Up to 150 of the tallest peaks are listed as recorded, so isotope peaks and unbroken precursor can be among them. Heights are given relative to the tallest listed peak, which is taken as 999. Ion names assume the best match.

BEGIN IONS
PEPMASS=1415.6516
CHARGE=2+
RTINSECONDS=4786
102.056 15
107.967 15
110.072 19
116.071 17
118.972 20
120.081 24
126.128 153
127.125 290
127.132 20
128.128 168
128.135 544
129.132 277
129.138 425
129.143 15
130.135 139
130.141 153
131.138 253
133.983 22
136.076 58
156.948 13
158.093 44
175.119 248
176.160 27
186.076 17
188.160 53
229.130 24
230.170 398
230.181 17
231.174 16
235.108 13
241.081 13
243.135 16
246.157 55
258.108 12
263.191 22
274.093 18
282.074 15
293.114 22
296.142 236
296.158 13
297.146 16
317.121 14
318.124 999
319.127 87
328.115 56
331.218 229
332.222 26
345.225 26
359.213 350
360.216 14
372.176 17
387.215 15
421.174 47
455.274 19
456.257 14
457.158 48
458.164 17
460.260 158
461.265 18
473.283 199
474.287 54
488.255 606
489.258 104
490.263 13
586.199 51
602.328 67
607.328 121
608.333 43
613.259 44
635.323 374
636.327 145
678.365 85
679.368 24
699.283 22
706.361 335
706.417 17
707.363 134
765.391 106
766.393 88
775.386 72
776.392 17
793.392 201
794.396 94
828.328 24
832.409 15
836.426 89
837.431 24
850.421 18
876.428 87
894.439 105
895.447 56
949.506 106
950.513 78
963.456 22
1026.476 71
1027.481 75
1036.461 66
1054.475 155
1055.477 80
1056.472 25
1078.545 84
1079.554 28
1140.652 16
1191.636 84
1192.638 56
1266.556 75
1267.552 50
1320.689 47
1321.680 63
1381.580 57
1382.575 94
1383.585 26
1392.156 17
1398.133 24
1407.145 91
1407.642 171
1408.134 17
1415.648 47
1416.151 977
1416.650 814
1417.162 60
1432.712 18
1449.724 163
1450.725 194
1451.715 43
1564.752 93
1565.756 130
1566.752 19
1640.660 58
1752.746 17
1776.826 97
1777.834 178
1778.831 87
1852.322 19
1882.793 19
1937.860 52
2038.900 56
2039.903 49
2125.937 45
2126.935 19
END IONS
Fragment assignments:
y(1): 175.119
y(2): 246.157
y(3): 345.225
y(4): 473.283
y(5): 602.328
y(6): 765.391
y(7): 836.426
y(8): 949.506
y(9): 1078.545
y(10): 1191.636
y(11): 1320.689
y(12): 1449.724
y(13): 1564.752
y(15): 1776.826
b(1): 359.213
b(2): 488.255
b(3): 635.323
b(4): 706.361
b(5): 793.392
b(6): 894.439
b(7): 1054.475
b(9): 1266.556
b(10): 1381.580
b(13): 1752.746
y(1)-NH3: 158.093
y(2)-NH3: 229.130
y(4)-H2O: 455.274
y(4)-NH3: 456.257
b(5)-H2O: 775.386
b(6)-H2O: 876.428
b(7)-H2O: 1036.461
a(1): 331.218
a(2): 460.260
a(3): 607.328
a(4): 678.365
a(7): 1026.476
p-NH3^2: 1407.145
p^2: 1415.648
internal AY: 235.108
internal EI: 243.135
internal EQ: 258.108
internal YE: 293.114
internal PDD: 328.115
internal EEI: 372.176
internal YEQ: 421.174
internal PDDE: 457.158
internal PDDEE: 586.199
internal PDDEEI: 699.283
immonium E: 102.056
immonium F: 120.081
immonium Y: 136.076
whole tag: 230.170
reporter ion: 126.128
reporter ion: 127.125
reporter ion: 127.132
reporter ion: 128.128
reporter ion: 128.135
reporter ion: 129.132
reporter ion: 129.138
reporter ion: 129.143
reporter ion: 130.135
reporter ion: 130.141
reporter ion: 131.138
whole tag M+1: 231.174
a(1) M+1: 332.222
b(1) M+1: 360.216
internal PDDE M+1: 458.164
a(2) M+1: 461.265
y(4) M+1: 474.287
b(2) M+1: 489.258
b(2) M+2: 490.263
a(3) M+1: 608.333
b(3) M+1: 636.327
a(4) M+1: 679.368
b(4) M+1: 707.363
y(6) M+1: 766.393
b(5)-H2O M+1: 776.392
b(5) M+1: 794.396
y(7) M+1: 837.431
b(6) M+1: 895.447
y(8) M+1: 950.513
a(7) M+1: 1027.481
b(7) M+1: 1055.477
b(7) M+2: 1056.472
y(9) M+1: 1079.554
y(10) M+1: 1192.638
b(9) M+1: 1267.552
b(10) M+1: 1382.575
b(10) M+2: 1383.585
p-NH3^2 M+1: 1407.642
p-NH3^2 M+2: 1408.134
y(12) M+1: 1450.725
y(13) M+1: 1565.756
y(13) M+2: 1566.752
y(15) M+1: 1777.834
y(15) M+2: 1778.831
Best candidate: (+229.16)-EEFASTC(+57.02)PDDEEIELAYEQVAR [99%]
Elemental formula: C118[13C]4H185N28[15N]O46S
Intensity explained: 71%
Bonds covered: 20 of 21
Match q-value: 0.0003
Taxon: Mus musculus
Residues the ladder does not order: P8-D9

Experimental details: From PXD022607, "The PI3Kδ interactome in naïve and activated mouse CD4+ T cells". Species: Mus musculus. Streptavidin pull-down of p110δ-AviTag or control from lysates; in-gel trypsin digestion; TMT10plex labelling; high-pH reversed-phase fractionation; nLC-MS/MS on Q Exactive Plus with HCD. Sample details: material: CD4+ T cell blasts; extract: streptavidin affinity purification; mixed: p110δ-AviTag vs control pull-down, unstimulated vs TCR-stimulated. The peptides result from digestion with trypsin. Setup: Q Exactive Plus, HCD.